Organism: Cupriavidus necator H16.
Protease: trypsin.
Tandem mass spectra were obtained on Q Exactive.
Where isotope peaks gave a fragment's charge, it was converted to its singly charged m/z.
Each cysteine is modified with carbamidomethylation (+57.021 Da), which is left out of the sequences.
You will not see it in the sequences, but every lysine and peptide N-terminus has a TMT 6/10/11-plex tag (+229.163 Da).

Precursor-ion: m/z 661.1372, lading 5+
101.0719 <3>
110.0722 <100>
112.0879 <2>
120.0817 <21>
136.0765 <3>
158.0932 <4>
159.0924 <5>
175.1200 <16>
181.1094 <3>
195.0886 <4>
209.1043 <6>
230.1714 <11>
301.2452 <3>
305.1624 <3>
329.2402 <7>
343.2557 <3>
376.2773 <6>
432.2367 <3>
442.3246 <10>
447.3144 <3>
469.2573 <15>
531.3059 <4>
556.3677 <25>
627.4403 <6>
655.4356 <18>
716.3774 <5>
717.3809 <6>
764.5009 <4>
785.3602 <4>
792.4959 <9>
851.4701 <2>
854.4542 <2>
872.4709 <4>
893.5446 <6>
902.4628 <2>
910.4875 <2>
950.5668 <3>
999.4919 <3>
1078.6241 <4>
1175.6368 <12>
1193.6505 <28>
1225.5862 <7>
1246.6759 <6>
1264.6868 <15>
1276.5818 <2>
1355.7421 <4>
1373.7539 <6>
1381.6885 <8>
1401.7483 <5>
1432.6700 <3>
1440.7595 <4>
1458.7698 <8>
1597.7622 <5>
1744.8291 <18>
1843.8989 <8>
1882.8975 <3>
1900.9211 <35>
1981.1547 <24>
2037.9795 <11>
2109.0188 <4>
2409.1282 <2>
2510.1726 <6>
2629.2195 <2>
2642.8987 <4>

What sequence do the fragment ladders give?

With a charge of 5+, the precursor at m/z 661.1372 amounts to 3300.650 Da as a neutral molecule.

In the y series, reading runs from the C-terminus and begins at water plus a proton (19.018):
y1 175.1200: +156.1022 = R
y3 469.2573: +294.1373 = possibly F + F
y? 785.3602: +316.1029 = an unread stretch
y? 999.4919: +214.1317 = possibly L/I + T
y? 1225.5862: +226.0943 = possibly E + P
y? 1381.6885: +156.1023 = R
y? 1597.7622: +216.0737 = possibly D + T, or E + S
y? 1744.8291: +147.0669 = F
y? 1843.8989: +99.0698 = V
y? 1900.9211: +57.0222 = G
y? 2037.9795: +137.0584 = H
y? 2109.0188: +71.0393 = A
y? 2409.1282: +300.1094 = possibly H + Y, or N + W
y? 2510.1726: +101.0444 = T
The gap from the last y ion to the whole peptide (MH+) is 791.48, which corresponds to an unread stretch

b ladder (N-terminus first), start = proton (1.007):
b1 329.2402: +328.2329 = V with the terminal +229.16
b2 442.3246: +113.0844 = L/I
b3 556.3677: +114.0431 = N
b4 655.4356: +99.0679 = V
b5 792.4959: +137.0603 = H
b6 893.5446: +101.0487 = T
b7 950.5668: +57.0222 = G
b8 1078.6241: +128.0573 = Q
b9 1193.6505: +115.0264 = D
b10 1264.6868: +71.0363 = A
b11 1401.7483: +137.0615 = H
b12 1458.7698: +57.0215 = G

Together the steps give VLNVHTGQDAHGVF{216.0737}R{226.0943}{214.1317}{316.1029}{294.1373}R, with each open stretch written as its mass. L stands for leucine or isoleucine, which have the same mass.

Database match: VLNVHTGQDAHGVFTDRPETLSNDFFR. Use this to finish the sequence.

Gap 216.0737 -> TD (216.075)
Gap 226.0943 -> PE (226.095)
Gap 214.1317 -> TL (214.132)
Gap 316.1029 -> SND (316.102)
Gap 294.1373 -> FF (294.137)
Calculated mass 3300.648 Da; observed 3300.650 Da.

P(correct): 99%
Ions assigned:
101.07: imm Q
110.07: imm H
112.09: imm R-NH3
120.08: imm F
158.09: y1-NH3+
175.12: y1+
181.11: int. AH-CO
195.09: int. HG
209.10: int. AH
230.17: cleaved tag
301.25: a1+
305.16: y2-NH3+
329.24: b1+
442.32: b2+
469.26: y3+
531.31: b8-NH3++
556.37: b3+
627.44: a4+
655.44: b4+
764.50: a5+
785.36: y6+
792.50: b5+
893.54: b6+
950.57: b7+
999.49: y8+
1078.62: b8+
1175.64: b9-H2O+
1193.65: b9+
1225.59: y10+
1246.68: b10-H2O+
1264.69: b10+
1373.75: a11+
1381.69: y11+
1401.75: b11+
1440.76: b12-H2O+
1458.77: b12+
1597.76: y13+
1744.83: y14+
1843.90: y15+
1882.90: y16-H2O+
1900.92: y16+
2037.98: y17+
2109.02: y18+
2409.13: y21+
2510.17: y22+
2629.22: y23-H2O+